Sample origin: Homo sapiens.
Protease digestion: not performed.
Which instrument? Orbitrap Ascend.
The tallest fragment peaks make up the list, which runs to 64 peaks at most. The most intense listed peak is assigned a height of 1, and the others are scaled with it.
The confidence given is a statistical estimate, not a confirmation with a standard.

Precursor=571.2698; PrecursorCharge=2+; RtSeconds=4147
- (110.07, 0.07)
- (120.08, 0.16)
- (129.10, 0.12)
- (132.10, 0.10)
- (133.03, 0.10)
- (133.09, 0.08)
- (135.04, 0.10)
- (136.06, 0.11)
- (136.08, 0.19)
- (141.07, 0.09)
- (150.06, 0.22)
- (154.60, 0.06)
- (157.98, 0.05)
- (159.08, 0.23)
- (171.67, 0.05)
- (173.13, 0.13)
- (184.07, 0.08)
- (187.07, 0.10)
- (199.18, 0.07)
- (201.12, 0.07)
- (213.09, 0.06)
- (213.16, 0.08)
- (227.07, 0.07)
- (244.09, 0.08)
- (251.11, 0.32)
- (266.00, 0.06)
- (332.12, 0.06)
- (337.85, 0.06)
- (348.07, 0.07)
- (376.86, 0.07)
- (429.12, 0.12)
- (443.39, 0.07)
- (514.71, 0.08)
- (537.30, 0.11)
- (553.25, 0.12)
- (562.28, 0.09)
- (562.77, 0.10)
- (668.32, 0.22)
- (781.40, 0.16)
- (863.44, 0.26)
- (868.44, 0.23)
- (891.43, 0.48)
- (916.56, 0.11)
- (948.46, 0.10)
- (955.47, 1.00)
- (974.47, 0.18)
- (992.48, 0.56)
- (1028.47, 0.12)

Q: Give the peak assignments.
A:
150.06 y1
251.11 y2
668.32 y5
781.40 y6
868.44 y7
955.47 y8
187.07 b2
891.43 b8
992.48 b9
974.47 b9-H2O
159.08 a2
863.44 a8
173.13 int. SL-CO
201.12 int. SL
120.08 F immonium

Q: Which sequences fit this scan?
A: GESSLRNFTM
Estimated probability: 99%

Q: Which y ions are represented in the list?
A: y1, y2, y5, y6, y7 and y8.

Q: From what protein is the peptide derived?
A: SWI/SNF-related matrix-associated actin-dependent regulator of chromatin subfamily A member 5 (SMARCA5, O60264), residues 696 to 705.

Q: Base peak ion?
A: m/z: 955.47 | Ion: y8 | Description: the last 8 residues (SSLRNFTM), charge 1+